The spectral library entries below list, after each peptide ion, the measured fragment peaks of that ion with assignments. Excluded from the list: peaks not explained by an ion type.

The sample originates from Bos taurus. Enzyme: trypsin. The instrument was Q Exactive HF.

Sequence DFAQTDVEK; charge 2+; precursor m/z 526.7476
84.0812 59 K-NH3 immonium
101.0712 21 Q immonium
120.0808 44 F immonium
129.1022 69 y1-H2O
147.1125 40 y1
235.1073 100 a2
258.1444 13 y2-H2O
263.1023 25 b2
276.1546 8 y2
316.1506 2 internal TDV
334.1393 4 b3
375.2231 3 y3
469.2393 1 y8^2+
490.2499 4 y4
591.2983 11 y5
701.3467 2 y6-H2O
702.3300 5 y6-NH3
719.3550 7 y6
790.3926 22 y7
Certainty: 99%

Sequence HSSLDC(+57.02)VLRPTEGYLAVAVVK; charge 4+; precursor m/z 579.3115
171.1125 24 internal AV
201.1230 38 internal SL
225.0978 33 b2
242.1494 26 internal AVA
246.1806 32 y2
249.1591 18 internal YL-CO
270.1806 19 internal VAV
277.1543 10 internal YL
341.2177 27 internal AVAV
345.2487 12 y3
355.2333 9 internal LAVA
416.2861 35 y4
425.2129 8 b4
515.3544 46 y5
534.7662 8 b9^2+
540.2395 21 b5
586.3919 89 y6
624.8091 6 b11-H2O^2+
698.3351 12 b12^2+
699.4755 29 y7
717.8426 24 b13-H2O^2+
726.8468 100 b13^2+
758.4502 12 y14^2+
799.3762 13 b14-H2O^2+
808.3782 57 b14^2+
864.9193 10 b15^2+
900.4412 7 b16^2+
1068.5199 8 b9
1452.6943 6 b13
Certainty: 99%

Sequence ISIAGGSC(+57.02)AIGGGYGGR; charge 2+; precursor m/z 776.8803
136.0755 22 Y immonium
157.1333 8 internal IA-CO
173.1282 26 a2
183.1127 8 b2-H2O
185.1284 8 internal IA
201.1231 45 b2
254.1497 4 internal SIA-H2O
272.1594 13 internal SIA
289.1616 12 y3
296.1964 44 b3-H2O
314.2068 18 b3
329.1812 6 internal SIAG
345.1577 3 internal C(+57.02)AI
357.2485 5 a4
385.2443 5 b4
452.2250 7 y4
509.2466 5 y5
566.2673 14 y6
606.2617 5 y7-NH3
611.2744 4 y14-H2O^2+
620.2799 4 y14^2+
623.2887 90 y7
676.8239 4 y15^2+
736.3731 33 y8
807.4090 28 y9
817.3905 2 b9
967.4381 27 y10
1054.4720 24 y11
1111.4954 35 y12
1150.4995 3 y13-H2O
1151.4989 4 y13-NH3
1168.5151 100 y13
1221.5500 4 y14-H2O
1239.5525 70 y14
1352.6377 6 y15
1421.6592 1 y16-H2O
1439.6675 4 y16
1440.6731 4 y16 iso1
Certainty: 99%

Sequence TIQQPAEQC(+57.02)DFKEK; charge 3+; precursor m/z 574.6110
120.0808 21 F immonium
129.1021 81 y1-H2O
147.1126 37 y1
187.1438 100 a2
197.1281 9 b2-H2O
215.1386 29 b2
276.1549 10 y2
298.1397 6 internal PAE
329.1462 2 internal AEQ
404.2486 3 y3
551.3199 6 y4
617.7741 4 y10-NH3^2+
626.2863 34 y10^2+
666.3455 2 y5
745.8362 7 y12-NH3^2+
826.3754 10 y6
937.4122 6 y7-NH3
954.4381 3 y7
1083.4766 8 y8
1154.5117 3 y9
1251.5691 17 y10
1252.5726 19 y10 iso1
Certainty: 99%